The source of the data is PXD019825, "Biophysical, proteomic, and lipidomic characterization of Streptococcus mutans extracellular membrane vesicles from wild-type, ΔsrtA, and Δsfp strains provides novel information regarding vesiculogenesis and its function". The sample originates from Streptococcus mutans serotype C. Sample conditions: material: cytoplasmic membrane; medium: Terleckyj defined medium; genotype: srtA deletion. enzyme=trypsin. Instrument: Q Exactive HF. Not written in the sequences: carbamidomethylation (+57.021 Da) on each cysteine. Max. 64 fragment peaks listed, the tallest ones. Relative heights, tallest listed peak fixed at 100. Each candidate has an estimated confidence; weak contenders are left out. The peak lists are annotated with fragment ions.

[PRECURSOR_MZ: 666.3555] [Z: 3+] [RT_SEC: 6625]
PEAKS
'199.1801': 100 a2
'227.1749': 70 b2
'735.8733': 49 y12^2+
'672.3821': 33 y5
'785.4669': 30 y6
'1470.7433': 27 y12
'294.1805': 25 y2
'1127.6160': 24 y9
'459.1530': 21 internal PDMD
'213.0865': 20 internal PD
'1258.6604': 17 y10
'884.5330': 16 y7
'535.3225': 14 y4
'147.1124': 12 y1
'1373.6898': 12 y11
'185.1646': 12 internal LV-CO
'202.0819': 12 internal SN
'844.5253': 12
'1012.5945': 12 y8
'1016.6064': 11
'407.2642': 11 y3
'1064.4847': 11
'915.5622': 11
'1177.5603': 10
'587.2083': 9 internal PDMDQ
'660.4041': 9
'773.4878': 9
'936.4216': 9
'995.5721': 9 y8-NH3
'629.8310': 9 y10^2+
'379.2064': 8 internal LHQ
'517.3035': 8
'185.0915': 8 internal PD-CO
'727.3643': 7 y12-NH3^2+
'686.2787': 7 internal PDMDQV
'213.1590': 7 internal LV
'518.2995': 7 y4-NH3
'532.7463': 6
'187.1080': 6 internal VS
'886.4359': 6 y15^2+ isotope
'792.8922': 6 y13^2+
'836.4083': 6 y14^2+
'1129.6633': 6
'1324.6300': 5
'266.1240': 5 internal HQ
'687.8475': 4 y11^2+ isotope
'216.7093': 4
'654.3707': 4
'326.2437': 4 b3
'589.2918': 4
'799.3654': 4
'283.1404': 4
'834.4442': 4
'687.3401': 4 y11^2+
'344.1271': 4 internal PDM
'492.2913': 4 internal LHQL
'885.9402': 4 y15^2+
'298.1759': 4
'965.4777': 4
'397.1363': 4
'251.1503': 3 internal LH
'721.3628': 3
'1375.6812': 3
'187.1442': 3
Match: ILVSNPDMDQVLHQLFK
Confidence: 99%
Other possibilities: none close
Mods: none
Chemical formula: C90H145N23O26S
Precursor error: -0.3 ppm
Matched intensity: 81%
Bond coverage: 15 of 16
Source protein: DAK2 domain-containing protein (IGS65_006665, A0AAX1K0X4)
Organism: Streptococcus mutans
Precursor neutral mass: 1996.045 Da
Residues whose order the peaks leave open: none